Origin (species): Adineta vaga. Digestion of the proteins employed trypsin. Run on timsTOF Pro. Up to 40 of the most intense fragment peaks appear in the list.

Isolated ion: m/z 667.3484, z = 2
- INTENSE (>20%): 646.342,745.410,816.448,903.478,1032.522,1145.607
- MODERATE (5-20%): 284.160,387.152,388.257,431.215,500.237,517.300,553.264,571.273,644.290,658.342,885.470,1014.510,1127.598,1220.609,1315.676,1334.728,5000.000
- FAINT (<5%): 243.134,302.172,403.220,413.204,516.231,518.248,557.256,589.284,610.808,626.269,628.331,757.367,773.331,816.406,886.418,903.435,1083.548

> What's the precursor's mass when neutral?
Multiplying (m/z − 1.00728) by 2 gives a neutral mass of 1332.682 Da.

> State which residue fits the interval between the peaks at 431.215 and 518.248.
Gap: 87.033 | Match: serine (S) | Residue mass: 87.032

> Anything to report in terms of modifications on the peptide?
None.

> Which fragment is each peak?
388.257 y3
517.300 y4
646.342 y5
745.410 y6
816.448 y7
903.478 y8
1032.522 y9
1145.607 y10
302.172 b3
431.215 b4
518.248 b5
589.284 b6
628.331 y5-18
885.470 y8-18
1014.510 y9-18
1127.598 y10-18
284.160 b3-18
413.204 b4-18
500.237 b5-18
571.273 b6-18
403.220 a4
658.342 prec-18(2+)
243.134 internal-IE
387.152 internal-EEQ

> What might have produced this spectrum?
STIESAVEEQIK - secure, 99%

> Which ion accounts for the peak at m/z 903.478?
For m/z 903.478, the assignment is y8: the last 8 residues (SAVEEQIK), charge 1+.